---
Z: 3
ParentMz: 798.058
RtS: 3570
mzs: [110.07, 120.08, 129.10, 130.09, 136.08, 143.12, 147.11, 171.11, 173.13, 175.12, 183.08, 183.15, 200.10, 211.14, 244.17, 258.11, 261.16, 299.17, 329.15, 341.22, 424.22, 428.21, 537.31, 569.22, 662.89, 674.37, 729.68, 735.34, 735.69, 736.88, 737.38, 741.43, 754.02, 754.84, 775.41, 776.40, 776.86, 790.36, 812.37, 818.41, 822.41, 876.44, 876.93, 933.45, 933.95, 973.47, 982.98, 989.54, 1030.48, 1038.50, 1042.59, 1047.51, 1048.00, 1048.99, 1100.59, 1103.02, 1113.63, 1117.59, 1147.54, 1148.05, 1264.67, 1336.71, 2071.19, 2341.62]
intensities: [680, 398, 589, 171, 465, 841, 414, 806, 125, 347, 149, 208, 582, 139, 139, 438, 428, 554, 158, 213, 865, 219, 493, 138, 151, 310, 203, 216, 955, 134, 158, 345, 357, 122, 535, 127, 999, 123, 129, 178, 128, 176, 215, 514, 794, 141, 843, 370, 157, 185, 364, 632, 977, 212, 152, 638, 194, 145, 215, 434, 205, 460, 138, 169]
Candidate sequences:
1. VAQEVDDYHAFQTLTHIYNK (prob. 99%)
Modifications: none
Bond coverage: 15 of 19
Protein match: UDP-glucose:glycoprotein glucosyltransferase 1 (UGGT1, Q9NYU2)
Organism: Homo sapiens
Measured neutral mass: 2391.152 Da
Order taken from the database: V1-A2, H9-A10, T13-L14
Peaks accounted for: 110.07 -> H immonium | 120.08 -> F immonium | 129.10 -> y1-18 | 130.09 -> y1-17 | 136.08 -> Y immonium | 143.12 -> a2 | 147.11 -> y1 | 171.11 -> b2 | 200.10 -> int. AQ | 258.11 -> int. QE | 261.16 -> y2 | 299.17 -> b3 | 329.15 -> int. AQE | 424.22 -> y3 | 428.21 -> b4 | 537.31 -> y4 | 674.37 -> y5 | 736.88 -> y12^2 | 737.38 -> y12^2 isotope | 775.41 -> y6 | 818.41 -> y13^2 | 933.45 -> y15^2 | 933.95 -> y15^2 isotope | 982.98 -> y16^2 | 989.54 -> y8 | 1038.50 -> y17-18^2 | 1047.51 -> y17^2 | 1048.00 -> y17^2 isotope | 1100.59 -> y9-17 | 1103.02 -> y18-17^2 | 1117.59 -> y9 | 1264.67 -> y10

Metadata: Species: Homo sapiens. The peptide ions were fragmented by HCD.